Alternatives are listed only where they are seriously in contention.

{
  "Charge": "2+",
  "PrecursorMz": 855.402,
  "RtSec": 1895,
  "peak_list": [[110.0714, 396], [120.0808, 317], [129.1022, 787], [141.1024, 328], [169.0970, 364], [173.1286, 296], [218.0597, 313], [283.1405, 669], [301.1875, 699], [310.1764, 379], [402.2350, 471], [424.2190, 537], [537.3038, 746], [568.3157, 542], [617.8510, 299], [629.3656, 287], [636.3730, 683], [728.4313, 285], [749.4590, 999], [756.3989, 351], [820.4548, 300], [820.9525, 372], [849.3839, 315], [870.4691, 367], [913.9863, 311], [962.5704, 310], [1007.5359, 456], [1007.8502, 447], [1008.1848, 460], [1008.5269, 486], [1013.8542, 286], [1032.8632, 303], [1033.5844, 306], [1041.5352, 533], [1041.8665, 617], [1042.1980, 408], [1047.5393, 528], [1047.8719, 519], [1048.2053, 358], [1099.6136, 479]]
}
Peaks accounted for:
m/z 301.1875: y3
m/z 402.2350: y4
m/z 629.3656: y7
m/z 728.4313: y8
m/z 1099.6136: y12
m/z 218.0597: b2
m/z 129.1022: y1-H2O
m/z 120.0808: immonium F
Best candidate: NCMDFGTNVVAGVTPGK (90%)
Mods: none; Share of listed intensity explained: 20%; Protein: Succinate--CoA ligase [ADP-forming] subunit alpha (sucD, B2UMH4); Organism: Akkermansia muciniphila; Neutral mass: 1708.789 Da; Order not shown by the fragments: N1-C2, M3-F5, G6-V9, A11-V13, P15-K17

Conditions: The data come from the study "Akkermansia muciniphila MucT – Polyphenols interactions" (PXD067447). The sample was taken from Akkermansia muciniphila ATCC BAA-835. Recorded for this sample: strain: MucT (ATCC BAA-835); material: cells; medium: basal medium; treatment: vehicle control; time: 12 h. The proteins underwent trypsin digestion. Instrument: Orbitrap Exploris 480, HCD.